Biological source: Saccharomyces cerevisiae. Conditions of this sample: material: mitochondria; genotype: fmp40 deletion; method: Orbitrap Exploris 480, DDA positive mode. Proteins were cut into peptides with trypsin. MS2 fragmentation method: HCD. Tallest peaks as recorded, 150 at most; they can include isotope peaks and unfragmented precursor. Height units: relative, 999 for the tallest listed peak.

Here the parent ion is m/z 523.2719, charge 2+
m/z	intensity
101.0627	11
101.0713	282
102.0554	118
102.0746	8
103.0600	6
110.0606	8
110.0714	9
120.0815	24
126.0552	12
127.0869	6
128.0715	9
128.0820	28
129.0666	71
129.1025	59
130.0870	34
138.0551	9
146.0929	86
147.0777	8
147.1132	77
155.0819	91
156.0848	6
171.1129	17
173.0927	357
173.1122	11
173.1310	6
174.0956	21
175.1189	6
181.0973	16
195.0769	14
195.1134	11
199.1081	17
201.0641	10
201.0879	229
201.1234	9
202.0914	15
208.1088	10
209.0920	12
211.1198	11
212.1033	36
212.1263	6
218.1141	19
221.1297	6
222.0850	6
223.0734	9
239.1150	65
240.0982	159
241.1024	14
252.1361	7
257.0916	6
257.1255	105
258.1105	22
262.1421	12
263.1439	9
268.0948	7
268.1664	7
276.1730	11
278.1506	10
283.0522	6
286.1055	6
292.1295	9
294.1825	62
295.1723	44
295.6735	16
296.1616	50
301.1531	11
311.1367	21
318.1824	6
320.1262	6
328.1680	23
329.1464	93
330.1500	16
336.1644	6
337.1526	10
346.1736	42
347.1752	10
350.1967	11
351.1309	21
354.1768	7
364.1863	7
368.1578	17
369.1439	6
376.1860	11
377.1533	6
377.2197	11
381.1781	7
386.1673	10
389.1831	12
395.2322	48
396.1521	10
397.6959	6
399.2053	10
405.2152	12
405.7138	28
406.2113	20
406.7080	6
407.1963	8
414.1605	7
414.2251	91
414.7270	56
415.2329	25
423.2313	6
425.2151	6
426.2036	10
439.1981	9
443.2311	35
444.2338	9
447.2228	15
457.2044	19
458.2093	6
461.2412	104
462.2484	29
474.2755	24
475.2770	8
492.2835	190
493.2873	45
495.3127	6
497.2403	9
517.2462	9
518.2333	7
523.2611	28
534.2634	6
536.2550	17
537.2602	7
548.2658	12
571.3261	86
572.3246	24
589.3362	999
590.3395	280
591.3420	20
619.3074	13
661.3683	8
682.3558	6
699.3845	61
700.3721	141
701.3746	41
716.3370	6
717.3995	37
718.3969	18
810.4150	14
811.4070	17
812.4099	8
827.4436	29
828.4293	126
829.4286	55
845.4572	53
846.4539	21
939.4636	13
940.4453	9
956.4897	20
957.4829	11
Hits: {"AEQQPPTFK": "secure, 99%"}
Chemical formula: C47H72N12O15 | Precursor mass error: +5.0 ppm | Matched intensity: 78% | Bond coverage: 7 of 8 | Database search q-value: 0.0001 | Taxon: Saccharomyces cerevisiae | Observed mass: 1044.529 Da
Fragment annotation:
589.34  y5
173.09  a2
101.07  Q immonium
590.34  y5 isotope
201.09  b2
492.28  y4
240.10  EQ-H2O internal
700.37  y6-NH3
828.43  y7-NH3
102.06  E immonium
257.13  QQ internal
329.15  b3
414.23  y7-H2O^2
571.33  y5-H2O
147.11  y1
294.18  y2
699.38  y6-H2O
129.10  y1-H2O
414.73  y7-H2O^2 isotope
829.43  y7-NH3 isotope
845.46  y7
296.16  PPT internal
395.23  y3
493.29  y4 isotope
295.17  y5^2
701.37  y6-NH3 isotope
717.40  y6
443.23  PPTF internal
130.09  y1-NH3
827.44  y7-H2O
415.23  y7-H2O^2 2nd isotope
120.08  F immonium
572.32  y5-H2O isotope
474.28  y4-H2O
258.11  EQ internal
846.45  y7 isotope
311.14  b3-H2O
174.10  a2 isotope
956.49  y8-H2O
591.34  y5 2nd isotope
457.20  b4
718.40  y6 isotope
171.11  PT-CO internal
199.11  PT internal
536.26  b5-H2O
368.16  EQQ-H2O internal
181.10  PT-H2O internal
295.67  y5^2 isotope
330.15  b3 isotope
202.09  b2 isotope
241.10  EQ-H2O internal isotope
350.20  y6-H2O^2
301.15  a3
377.22  y3-H2O
276.17  y2-H2O
195.11  PP internal
386.17  EQQ internal
278.15  PPT-H2O internal
444.23  PPTF internal isotope
439.20  b4-H2O
102.07  Q immonium isotope
475.28  y4-H2O isotope
354.18  QQP internal
537.26  b5-H2O isotope
423.23  y7^2
458.21  b4 isotope
103.06  E immonium isotope